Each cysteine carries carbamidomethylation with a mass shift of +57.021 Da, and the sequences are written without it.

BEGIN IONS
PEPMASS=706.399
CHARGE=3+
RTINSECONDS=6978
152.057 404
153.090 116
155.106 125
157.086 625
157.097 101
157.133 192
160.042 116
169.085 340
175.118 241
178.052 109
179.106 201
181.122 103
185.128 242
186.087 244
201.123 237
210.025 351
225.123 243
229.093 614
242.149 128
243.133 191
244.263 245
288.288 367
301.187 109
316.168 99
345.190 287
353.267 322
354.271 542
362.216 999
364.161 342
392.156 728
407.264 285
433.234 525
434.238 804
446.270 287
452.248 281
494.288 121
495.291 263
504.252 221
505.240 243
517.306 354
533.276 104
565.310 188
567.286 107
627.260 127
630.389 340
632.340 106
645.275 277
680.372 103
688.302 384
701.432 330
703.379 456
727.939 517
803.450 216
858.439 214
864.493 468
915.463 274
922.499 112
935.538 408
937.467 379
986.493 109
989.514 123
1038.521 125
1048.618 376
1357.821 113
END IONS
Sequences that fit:
* (+43.01)-ANYLASPPLVIAYAIAGTIR 99%
Modifications: carbamylation on the N-terminus; Share of listed intensity explained: 32%; Neutral mass: 2116.175 Da; Order not shown by the fragments: A1-N2, A5-S6, P8-V10, G17-I19
Explained peaks:
392.16,b3
229.09,b2
727.94,y14^2
864.49,y8
935.54,y9
1048.62,y10
517.31,y5
364.16,a3
630.39,y6
701.43,y7
446.27,y4
407.26,internal PPLV
505.24,b4
175.12,y1
242.15,internal IAG
1357.82,y13

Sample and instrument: The sample comes from Homo sapiens. Recorded for this sample: material: lung tissue; clinical group: lung adenocarcinoma tumor; method: nanoLC-MS/MS, Q Exactive Plus, data-dependent, label-free. Digestion of the proteins employed trypsin. Frag. method: HCD.